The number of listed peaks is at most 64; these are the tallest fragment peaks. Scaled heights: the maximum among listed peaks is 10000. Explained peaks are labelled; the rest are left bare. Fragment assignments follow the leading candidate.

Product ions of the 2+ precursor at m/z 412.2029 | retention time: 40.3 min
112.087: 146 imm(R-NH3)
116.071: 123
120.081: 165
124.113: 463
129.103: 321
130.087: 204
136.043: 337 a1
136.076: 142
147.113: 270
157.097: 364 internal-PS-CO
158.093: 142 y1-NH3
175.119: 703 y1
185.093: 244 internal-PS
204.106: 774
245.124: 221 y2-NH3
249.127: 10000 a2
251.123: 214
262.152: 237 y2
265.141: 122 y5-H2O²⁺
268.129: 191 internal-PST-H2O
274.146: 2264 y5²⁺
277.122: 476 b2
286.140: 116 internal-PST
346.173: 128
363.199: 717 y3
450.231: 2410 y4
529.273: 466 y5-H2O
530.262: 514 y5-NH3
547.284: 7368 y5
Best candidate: M[Dioxidation]LPSTSR
Chance of being right: 85%
Modifications: dioxidation on M1
Calculated mass: 822.3906 Da
Precursor mass error: +0.8 ppm
Explained intensity: 91%
Protein: 26S proteasome non-ATPase regulatory subunit 3 (PSMD3, O43242)
Protein positions: 100-106
Taxon: Homo sapiens

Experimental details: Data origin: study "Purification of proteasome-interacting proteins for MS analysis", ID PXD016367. Sample organism: Homo sapiens. Recorded for this sample: strain: HCT116; material: cells; genotype: PSMD6-EGFP-3xFLAG knock-in (homozygous); treatment: formaldehyde cross-linking 0.2%; extract: anti-FLAG pull-down, FLAG peptide elution. Proteins were cut into peptides with trypsin. Instrument used: Q Exactive. Fragmentation used: HCD.